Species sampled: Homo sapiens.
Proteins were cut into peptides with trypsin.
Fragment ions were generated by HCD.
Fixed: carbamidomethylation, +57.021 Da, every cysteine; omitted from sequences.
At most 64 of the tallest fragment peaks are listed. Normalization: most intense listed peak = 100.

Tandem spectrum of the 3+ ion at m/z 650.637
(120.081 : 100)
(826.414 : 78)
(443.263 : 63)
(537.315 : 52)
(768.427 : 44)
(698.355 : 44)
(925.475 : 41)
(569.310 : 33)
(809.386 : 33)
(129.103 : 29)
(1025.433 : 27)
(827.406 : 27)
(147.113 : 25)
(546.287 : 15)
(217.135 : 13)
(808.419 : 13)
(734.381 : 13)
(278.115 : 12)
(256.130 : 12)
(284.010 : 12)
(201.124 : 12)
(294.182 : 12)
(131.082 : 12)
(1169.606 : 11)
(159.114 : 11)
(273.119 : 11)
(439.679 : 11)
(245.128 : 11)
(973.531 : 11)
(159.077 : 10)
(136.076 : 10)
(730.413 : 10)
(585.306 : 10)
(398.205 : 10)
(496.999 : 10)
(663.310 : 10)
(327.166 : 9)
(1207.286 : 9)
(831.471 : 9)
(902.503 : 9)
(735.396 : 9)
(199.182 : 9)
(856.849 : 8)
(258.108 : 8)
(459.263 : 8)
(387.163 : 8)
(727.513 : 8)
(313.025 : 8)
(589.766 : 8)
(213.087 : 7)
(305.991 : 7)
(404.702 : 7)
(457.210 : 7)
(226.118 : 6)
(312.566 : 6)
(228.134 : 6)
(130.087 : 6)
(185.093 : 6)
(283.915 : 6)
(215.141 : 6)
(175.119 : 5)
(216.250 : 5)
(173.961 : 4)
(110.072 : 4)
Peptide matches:
1) SANYETDPFVQEFQFK (confidence 99%)
Mods: none | Molecular formula: C90H124N20O29 | Calculated mass: 1948.8843 Da | Matched intensity: 52% | Protein: Protein argonaute-3 (AGO3, Q9H9G7) | Neutral mass: 1948.889 Da | Order taken from the database: S1-A2, Y4-D7, P8-F9, F13-Q14
Ions assigned: immonium F 120.08 | y1-H2O 129.10 | y1-NH3 130.09 | a2 131.08 | immonium Y 136.08 | y1 147.11 | b2 159.08 | internal-DP-CO 185.09 | internal-DP 213.09 | internal-VQ 228.13 | a3 245.13 | internal-QE 258.11 | b3 273.12 | internal-NY 278.12 | y2 294.18 | y6-H2O(2+) 404.70 | y4 569.31 | y9(2+) 585.31 | y5 698.36 | y6-NH3 809.39 | y6 826.41 | y7 925.48 | b9 1025.43 | y9 1169.61